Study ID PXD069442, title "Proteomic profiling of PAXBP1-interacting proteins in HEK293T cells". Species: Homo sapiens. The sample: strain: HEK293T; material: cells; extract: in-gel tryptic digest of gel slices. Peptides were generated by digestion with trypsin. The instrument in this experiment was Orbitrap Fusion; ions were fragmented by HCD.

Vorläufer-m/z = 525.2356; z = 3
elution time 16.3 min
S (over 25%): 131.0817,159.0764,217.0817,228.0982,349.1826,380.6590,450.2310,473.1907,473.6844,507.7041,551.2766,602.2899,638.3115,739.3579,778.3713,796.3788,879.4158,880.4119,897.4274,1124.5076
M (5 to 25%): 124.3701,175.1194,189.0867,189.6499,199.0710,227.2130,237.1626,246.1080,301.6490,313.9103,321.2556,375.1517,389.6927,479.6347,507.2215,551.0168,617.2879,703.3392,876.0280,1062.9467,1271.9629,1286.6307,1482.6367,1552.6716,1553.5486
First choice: TGSESSQTGTSTTSSR
P(correct): 99%
PTMs: none; Mass error: -0.9 ppm; Backbone bonds with an ion: 11 of 15; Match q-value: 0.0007; Species: Homo sapiens
What each peak is: 131.08 a2, 159.08 b2, 175.12 y1, 189.09 internal-TS, 199.07 internal-SE-H2O, 217.08 internal-SE, 228.10 b3-H2O, 246.11 b3, 349.18 y3, 375.15 b4, 450.23 y4, 551.28 y5, 638.31 y6, 739.36 y7, 778.37 y8-H2O, 796.38 y8, 879.42 y9-H2O, 880.41 y9-H2O isotope, 897.43 y9